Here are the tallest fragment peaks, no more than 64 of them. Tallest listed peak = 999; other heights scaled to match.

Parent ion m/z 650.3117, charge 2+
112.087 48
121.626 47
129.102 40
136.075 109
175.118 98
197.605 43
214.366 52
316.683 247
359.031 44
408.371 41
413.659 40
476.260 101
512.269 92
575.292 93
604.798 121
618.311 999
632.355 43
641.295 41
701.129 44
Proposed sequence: M(+15.99)EYLDRPGFR
Est. probability: 0.90
PTMs: oxidation on M1; Chemical formula: C57H86N16O17S; Mass error: +0.8 ppm; Intensity explained: 76%; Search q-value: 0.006; Protein match: Nucleosome assembly protein (ASPBRDRAFT_659363, A0A1L9UAT6); Location: 212-221; Species: Aspergillus brasiliensis; Measured neutral mass: 1298.609 Da; Order taken from the database: M1-E2, Y3-D5, P7-F9
Peak annotations: {"y1+": 175.118, "y4+": 476.260, "y5+": 632.355, "y5++": 316.683, "y8++": 512.269, "precursor-CH4SO++": 618.311, "precursor-H2O++": 641.295, "immonium R-NH3": 112.087, "immonium Y": 136.075}

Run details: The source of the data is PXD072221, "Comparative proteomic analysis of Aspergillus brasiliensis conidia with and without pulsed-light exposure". The sample under study is from Aspergillus brasiliensis CBS 101740. Recorded for this sample: strain: CBS 101740; material: conidia; treatment: pulsed light; dose: 1.24 J/cm2. The proteins had been digested by trypsin. These spectra were measured on Q Exactive HF.